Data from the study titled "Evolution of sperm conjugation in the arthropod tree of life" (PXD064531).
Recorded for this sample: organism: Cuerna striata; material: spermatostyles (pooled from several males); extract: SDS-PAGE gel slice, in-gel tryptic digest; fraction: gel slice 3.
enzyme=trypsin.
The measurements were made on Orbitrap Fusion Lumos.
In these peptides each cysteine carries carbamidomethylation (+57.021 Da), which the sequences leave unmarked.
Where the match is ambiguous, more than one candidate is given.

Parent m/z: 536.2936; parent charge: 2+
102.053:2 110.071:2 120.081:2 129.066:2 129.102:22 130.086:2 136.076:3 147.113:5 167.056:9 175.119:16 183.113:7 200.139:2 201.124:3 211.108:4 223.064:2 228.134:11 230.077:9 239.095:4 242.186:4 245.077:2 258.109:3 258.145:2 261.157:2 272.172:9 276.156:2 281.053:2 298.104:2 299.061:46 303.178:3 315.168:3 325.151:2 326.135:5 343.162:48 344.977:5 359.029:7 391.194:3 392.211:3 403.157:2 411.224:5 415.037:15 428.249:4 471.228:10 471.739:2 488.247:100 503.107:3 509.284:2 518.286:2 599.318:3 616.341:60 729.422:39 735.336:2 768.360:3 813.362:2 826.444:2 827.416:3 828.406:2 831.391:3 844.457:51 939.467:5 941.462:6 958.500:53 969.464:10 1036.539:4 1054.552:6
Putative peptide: LNDIKPSER 99%
Mods: none
Molecular formula: C45H78N14O16
Theoretical neutral mass: 1070.5720 Da
Share of listed intensity explained: 64%
Cleavages seen: 7 of 8
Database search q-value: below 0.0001
Protein: Trichohyalin-plectin-homology domain-containing protein (g.27499, A0A1B6FR03)
Position in protein: 13-21
Neutral mass: 1070.573 Da
Labelled peaks: immonium E at 102.05 | y1 at 175.12 | a2 at 200.14 | b2-NH3 at 211.11 | b2 at 228.13 | internal ND at 230.08 | internal IK at 242.19 | a3 at 315.17 | b3-H2O at 325.15 | b3-NH3 at 326.14 | b3 at 343.16 | y3 at 391.19 | y4 at 488.25 | y5-NH3 at 599.32 | y5 at 616.34 | y6 at 729.42 | y7-H2O at 826.44 | y7 at 844.46 | y8-NH3 at 941.46 | y8 at 958.50